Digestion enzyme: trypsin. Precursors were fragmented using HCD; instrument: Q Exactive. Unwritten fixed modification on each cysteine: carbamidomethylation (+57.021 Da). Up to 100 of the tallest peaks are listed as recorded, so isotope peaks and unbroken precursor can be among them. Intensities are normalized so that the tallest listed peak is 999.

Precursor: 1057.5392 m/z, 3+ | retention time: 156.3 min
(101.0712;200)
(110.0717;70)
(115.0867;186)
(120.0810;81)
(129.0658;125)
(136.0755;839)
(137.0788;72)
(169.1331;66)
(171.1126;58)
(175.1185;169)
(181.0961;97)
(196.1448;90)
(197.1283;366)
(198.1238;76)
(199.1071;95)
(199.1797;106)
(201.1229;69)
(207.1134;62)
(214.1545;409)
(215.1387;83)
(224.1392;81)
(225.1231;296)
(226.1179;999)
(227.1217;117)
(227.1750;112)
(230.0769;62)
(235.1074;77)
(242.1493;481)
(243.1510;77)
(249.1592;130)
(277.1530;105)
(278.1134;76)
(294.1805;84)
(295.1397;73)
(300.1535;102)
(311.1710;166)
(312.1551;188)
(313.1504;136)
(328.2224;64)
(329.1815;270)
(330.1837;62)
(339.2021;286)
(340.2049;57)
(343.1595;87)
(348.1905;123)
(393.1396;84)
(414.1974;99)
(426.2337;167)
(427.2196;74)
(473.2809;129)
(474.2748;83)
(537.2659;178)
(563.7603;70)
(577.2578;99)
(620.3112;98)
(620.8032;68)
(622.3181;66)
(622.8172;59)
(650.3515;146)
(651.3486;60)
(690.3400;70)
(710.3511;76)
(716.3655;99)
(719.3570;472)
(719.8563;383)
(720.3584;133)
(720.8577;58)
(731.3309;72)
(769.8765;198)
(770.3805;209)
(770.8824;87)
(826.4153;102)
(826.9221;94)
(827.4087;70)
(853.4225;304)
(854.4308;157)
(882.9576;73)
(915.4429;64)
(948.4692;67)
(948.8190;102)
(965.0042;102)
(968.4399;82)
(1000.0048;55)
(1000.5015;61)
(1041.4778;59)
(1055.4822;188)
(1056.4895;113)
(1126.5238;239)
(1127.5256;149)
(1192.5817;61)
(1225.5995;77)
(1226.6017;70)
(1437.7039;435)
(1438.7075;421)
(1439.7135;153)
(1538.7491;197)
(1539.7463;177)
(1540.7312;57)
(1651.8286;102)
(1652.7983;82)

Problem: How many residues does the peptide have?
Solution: Residues: 28.

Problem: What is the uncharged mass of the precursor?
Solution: Evaluating 3 × (m/z − 1.00728) gives 3169.596 Da.

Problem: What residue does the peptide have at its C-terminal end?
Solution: Arginine (R).

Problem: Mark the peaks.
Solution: 175.1185: y1+, 473.2809: y4+, 716.3655: y6+, 853.4225: y7+, 427.2196: y7++, 968.4399: y8+, 1055.4822: y9+, 1126.5238: y10+, 563.7603: y10++, 620.3112: y11++, 1437.7039: y13+, 719.3570: y13++, 1538.7491: y14+, 769.8765: y14++, 1651.8286: y15+, 826.4153: y15++, 882.9576: y16++, 1000.0048: y18++, 242.1493: b2+, 329.1815: b3+, 426.2337: b4+, 710.3511: y13-H2O++, 224.1392: b2-H2O+, 225.1231: b2-NH3+, 311.1710: b3-H2O+, 312.1551: b3-NH3+, 537.2659: b5-NH3+, 650.3515: b6-NH3+, 1041.4778: b9-H2O+, 1225.5995: b11-H2O+, 101.0712: a1+, 214.1545: a2+, 171.1126: int TP-CO, 181.0961: int TP-H2O, 197.1283: int IT-H2O, 198.1238: int PQ-CO, 199.1071: int TP, 199.1797: int II-CO, 201.1229: int LS, 207.1134: int AY-CO, 215.1387: int IT, 226.1179: int PQ, 227.1750: int II, 230.0769: int ND, 235.1074: int AY, 249.1592: int LY-CO, 277.1530: int LY, 278.1134: int YN, 295.1397: int SPQ-H2O, 300.1535: int DLA, 313.1504: int SPQ, 328.2224: int IIT, 339.2021: int PQL, 343.1595: int NDL, 348.1905: int LAY, 393.1396: int YND, 414.1974: int NDLA, 731.3309: int PQLYND, 110.0717: imm H, 136.0755: imm Y, 137.0788: imm Y isotope, 227.1217: int PQ isotope, 243.1510: b2+ isotope, 330.1837: b3+ isotope, 340.2049: int PQL isotope, 719.8563: y13++ isotope, 720.3584: y13++ 2nd isotope, 720.8577: y13++ 3rd isotope, 770.3805: y14++ isotope, 770.8824: y14++ 2nd isotope, 826.9221: y15++ isotope, 854.4308: y7+ isotope, 1000.5015: y18++ isotope, 1056.4895: y9+ isotope, 1127.5256: y10+ isotope, 1226.6017: b11-H2O+ isotope, 1438.7075: y13+ isotope, 1439.7135: y13+ 2nd isotope, 1539.7463: y14+ isotope

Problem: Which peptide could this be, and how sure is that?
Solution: QLSPQLYNDLAYIITPTLASDHNEANIR (very strong)